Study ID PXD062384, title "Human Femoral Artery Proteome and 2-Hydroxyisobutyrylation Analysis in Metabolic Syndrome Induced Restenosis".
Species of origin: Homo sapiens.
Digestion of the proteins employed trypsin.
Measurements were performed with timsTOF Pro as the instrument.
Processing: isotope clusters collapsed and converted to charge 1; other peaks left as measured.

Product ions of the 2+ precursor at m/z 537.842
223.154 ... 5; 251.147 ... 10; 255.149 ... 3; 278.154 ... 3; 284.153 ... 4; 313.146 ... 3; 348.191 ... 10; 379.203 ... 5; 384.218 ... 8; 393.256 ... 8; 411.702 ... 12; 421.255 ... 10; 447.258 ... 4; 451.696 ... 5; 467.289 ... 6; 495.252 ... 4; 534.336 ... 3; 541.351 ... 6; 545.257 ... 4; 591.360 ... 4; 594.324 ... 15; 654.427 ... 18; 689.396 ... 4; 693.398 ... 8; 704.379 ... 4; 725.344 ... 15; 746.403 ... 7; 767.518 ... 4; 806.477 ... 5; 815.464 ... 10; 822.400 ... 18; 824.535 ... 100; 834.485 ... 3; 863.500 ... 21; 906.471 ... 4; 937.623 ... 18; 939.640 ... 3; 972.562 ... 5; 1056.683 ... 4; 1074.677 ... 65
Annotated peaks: 824.54 (y8) | 1074.68 (p) | 654.43 (y6) | 937.62 (y9) | 421.26 (b4) | 251.15 (b2) | 541.35 (y5) | 467.29 (y4-NH3) | 223.15 (a2) | 767.52 (y7) | 591.36 (b6) | 534.34 (b5)
Top candidate: HLGILGPVIR
ID confidence: high
Modifications: none
Molecular formula: C50H87N15O11
Theoretical neutral mass: 1073.6709 Da
Explained intensity: 56%
Cleavages seen: 6 of 9
Protein: Hephaestin (HEPH, Q9BQS7)
Protein positions: 452-461
Organism: Homo sapiens
Neutral mass: 1073.669 Da
Order not shown by the fragments: P7-R10